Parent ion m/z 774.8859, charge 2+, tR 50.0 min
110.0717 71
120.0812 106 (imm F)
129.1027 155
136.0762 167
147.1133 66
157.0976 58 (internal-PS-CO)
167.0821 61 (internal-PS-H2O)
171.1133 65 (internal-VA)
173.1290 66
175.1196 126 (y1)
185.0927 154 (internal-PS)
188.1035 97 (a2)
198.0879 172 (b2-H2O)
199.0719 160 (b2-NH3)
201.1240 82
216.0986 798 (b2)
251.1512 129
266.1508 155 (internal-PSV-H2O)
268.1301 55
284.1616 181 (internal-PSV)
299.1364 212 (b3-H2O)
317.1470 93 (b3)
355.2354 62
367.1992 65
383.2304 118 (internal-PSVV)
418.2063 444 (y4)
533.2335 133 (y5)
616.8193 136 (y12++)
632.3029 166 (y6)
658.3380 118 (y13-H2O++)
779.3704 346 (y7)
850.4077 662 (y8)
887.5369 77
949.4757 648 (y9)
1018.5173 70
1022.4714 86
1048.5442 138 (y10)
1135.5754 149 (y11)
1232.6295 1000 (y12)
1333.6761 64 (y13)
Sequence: NTTPSVVAFVDGGER, very high
Elemental formula: C66H105N19O24
Precursor error: -0.5 ppm
Share of listed intensity explained: 85%
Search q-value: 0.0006
Measured neutral mass: 1547.757 Da
Stretches of unproven order: N1-T2, G12-E14

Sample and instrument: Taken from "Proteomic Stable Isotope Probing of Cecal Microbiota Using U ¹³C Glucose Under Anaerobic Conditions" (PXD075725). Recorded for this sample: organism: mouse cecal microbiota; treatment: 100% U-13C glucose labelling; medium: deoxygenated M9 medium with 0.3 g/L sodium thioglycolate; setting: anaerobic incubation. Cleaved with trypsin. Tandem mass spectra were obtained on Orbitrap Fusion Lumos by means of HCD fragmentation.